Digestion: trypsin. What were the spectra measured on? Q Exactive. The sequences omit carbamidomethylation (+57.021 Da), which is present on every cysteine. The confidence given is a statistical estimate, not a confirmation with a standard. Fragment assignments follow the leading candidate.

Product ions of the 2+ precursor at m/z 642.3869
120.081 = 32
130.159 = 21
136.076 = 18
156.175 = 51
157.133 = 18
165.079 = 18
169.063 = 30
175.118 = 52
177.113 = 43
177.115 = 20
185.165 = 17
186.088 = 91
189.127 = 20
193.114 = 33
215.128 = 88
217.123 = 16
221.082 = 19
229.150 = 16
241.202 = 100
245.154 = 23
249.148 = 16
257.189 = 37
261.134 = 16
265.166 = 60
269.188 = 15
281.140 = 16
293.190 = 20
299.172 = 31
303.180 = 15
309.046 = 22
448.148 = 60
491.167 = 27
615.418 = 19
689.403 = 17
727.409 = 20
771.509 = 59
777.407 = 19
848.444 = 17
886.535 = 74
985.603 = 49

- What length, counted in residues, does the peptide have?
  It contains 12 residues.

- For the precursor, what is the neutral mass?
  Taking the proton mass 1.00728 off the m/z and then multiplying by 2 gives 1282.759 Da.

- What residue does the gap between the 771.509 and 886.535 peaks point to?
  The distance between the peaks is 115.026, which fits the residue mass of aspartate (D), 115.027.

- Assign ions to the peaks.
  b(2)-NH3 (169.063), y(1) (175.118), b(2) (186.088), b(3) (299.172), y(5) (615.418), y(7) (771.509), y(8) (886.535), y(9) (985.603)

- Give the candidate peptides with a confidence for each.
  #1 GQLVDGVLTLLR (0.99)

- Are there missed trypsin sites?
  Count: 0.

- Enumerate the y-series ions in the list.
  y1, y5, y7, y8 and y9.

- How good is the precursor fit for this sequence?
  Theoretical m/z 642.3877; mass error -1.3 ppm.